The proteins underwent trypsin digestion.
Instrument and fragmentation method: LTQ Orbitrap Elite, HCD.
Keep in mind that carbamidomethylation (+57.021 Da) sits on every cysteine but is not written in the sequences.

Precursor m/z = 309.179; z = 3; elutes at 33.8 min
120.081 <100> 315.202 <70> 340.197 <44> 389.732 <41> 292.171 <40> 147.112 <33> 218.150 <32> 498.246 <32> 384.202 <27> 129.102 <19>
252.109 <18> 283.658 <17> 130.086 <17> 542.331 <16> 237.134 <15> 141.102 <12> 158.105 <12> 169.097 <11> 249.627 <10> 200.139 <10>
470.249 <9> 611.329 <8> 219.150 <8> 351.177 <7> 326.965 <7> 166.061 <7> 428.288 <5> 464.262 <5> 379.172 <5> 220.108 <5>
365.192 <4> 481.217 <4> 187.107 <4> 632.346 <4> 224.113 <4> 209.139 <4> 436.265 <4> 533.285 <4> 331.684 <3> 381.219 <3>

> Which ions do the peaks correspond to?
120.081 -> imm(F), 315.202 -> y3, 340.197 -> y6^2+, 389.732 -> y7^2+, 147.112 -> y1, 218.150 -> y2, 498.246 -> b4, 384.202 -> b3, 129.102 -> y1-H2O, 252.109 -> internal HN, 130.086 -> y1-NH3, 542.331 -> y5, 237.134 -> internal VH, 141.102 -> internal PA-CO, 158.105 -> y3^2+, 169.097 -> internal PA, 249.627 -> b4^2+, 200.139 -> y2-H2O, 470.249 -> a4, 611.329 -> b5, 219.150 -> a2, 351.177 -> internal VHN, 428.288 -> y4, 464.262 -> internal VHNL, 365.192 -> internal HNL, 481.217 -> b4-NH3, 224.113 -> internal HN-CO, 209.139 -> internal VH-CO, 331.684 -> y6-NH3^2+, 381.219 -> y7-NH3^2+

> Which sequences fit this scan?
FVHNLPAK
Estimated confidence: 99%
Other possibilities: none close

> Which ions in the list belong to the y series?
y1, y2, y3, y4, y5, y6 and y7.

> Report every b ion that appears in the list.
b3, b4 and b5.

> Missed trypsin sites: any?
Missed sites: 0.